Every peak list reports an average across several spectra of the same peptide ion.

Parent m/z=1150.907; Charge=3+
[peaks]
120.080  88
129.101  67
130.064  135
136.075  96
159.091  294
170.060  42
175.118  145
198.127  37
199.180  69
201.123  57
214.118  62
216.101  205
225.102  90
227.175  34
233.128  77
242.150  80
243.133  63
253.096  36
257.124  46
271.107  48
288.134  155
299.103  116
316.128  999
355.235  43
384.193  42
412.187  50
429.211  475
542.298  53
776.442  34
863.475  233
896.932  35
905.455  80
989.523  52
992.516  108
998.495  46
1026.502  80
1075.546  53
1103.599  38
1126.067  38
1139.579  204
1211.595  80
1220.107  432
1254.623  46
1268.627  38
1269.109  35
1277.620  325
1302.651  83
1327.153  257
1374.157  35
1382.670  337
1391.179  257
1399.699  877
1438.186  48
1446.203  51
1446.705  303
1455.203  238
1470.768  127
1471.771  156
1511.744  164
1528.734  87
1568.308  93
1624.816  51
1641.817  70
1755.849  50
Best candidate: WELLQQVDTSTRTHNLEPYFESFINNLR (99%)
Formula: C155H232N42O48 | Theoretical neutral mass: 3449.7004 Da | Share of listed intensity explained: 82% | Protein: Keratin, type II cytoskeletal 1 (KRT1, P04264) | Protein positions: 212-239 | Order not shown by the fragments: W1-E2, T9-S10, R12-H14, F23-L27
Peak labels: 316.128 [b2]; 1399.699 [y11]; 429.211 [b3]; 1220.107 [y20++]; 1382.670 [y11-NH3]; 1277.620 [y21++]; 1446.705 [y24-NH3++]; 159.091 [W immonium]; 1327.153 [y22++]; 1391.179 [y23++]; 1455.203 [y24++]; 863.475 [y7]; 1139.579 [y9]; 1511.744 [y25++]; 288.134 [a2]; 175.118 [y1]; 992.516 [y8]; 136.075 [Y immonium]; 1568.308 [y26++]; 120.080 [F immonium]; 1528.734 [y12]; 1302.651 [y10]; 905.455 [b15++]; 1026.502 [b17++]; 1211.595 [y20-NH3++]; 242.150 [internal LQ]; 1641.817 [y13]; 199.180 [internal LL-CO]; 243.133 [internal EL]; 542.298 [b4]; 1075.546 [y17++]; 1624.816 [y13-NH3]; 1446.203 [y24-H2O++]; 1755.849 [y14]; 257.124 [internal QQ]; 355.235 [internal LLQ]; 1126.067 [y18++]; 1268.627 [y21-H2O++]; 1269.109 [y21-NH3++]; 896.932 [b15-NH3++]; 776.442 [y6]; 227.175 [internal LL]

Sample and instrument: The origin of the sample is Homo sapiens. Fragmentation by HCD.